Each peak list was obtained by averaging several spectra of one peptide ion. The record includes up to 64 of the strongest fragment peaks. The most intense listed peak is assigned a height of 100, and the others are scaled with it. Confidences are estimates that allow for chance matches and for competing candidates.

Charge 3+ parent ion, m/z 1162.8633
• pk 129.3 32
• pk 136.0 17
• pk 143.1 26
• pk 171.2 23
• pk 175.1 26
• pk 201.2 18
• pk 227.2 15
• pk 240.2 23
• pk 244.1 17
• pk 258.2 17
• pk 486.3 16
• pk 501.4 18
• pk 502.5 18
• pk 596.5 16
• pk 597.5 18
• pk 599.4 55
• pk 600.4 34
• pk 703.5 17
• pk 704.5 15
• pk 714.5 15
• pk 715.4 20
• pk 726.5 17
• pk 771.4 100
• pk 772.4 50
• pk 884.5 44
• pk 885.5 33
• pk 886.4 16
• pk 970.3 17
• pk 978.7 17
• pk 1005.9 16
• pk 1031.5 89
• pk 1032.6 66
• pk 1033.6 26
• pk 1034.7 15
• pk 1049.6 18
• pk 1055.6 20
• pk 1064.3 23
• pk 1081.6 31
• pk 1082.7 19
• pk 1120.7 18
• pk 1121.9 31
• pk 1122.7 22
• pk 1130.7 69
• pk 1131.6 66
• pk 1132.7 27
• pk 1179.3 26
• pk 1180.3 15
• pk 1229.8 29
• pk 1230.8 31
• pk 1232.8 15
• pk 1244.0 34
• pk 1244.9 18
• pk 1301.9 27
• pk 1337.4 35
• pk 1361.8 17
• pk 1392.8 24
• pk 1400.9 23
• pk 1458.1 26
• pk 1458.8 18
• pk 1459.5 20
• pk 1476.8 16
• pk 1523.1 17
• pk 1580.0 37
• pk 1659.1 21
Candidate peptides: {"AVSANENQADEDRPELAEADMVVFLGDFN[+0.9840]YR": 0.98}
Modifications: deamidation on N29 | Chemical formula: C149H224N40O55S | Theoretical neutral mass: 3485.5681 Da | Bonds covered: 17 of 30 | Order taken from the database: A1-V2, E6-Q8, A9-D10, E11-D12, R13-A19, F24-L25, N29-Y30
Labelled peaks: 136.0: imm Y, 143.1: a2, 171.2: b2, 175.1: y1, 227.2: y3^2+, 240.2: b3-H2O, 258.2: b3, 600.4: y4, 715.4: y5, 772.4: y6, 885.5: y7 or b9, 1005.9: b19^2+, 1032.6: y8, 1033.6: y8 isotope, 1121.9: y19^2+, 1131.6: y9, 1132.7: y9 isotope, 1230.8: y10, 1244.0: y21^2+, 1301.9: y22^2+ or b24^2+, 1337.4: y23^2+, 1361.8: y11, 1476.8: y12, 1523.1: y26^2+, 1580.0: y27^2+, 1659.1: y29^2+

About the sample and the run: This one is from Zea mays. The data were collected using HCD fragmentation. The fragment scans are low resolution (about ±0.5 m/z).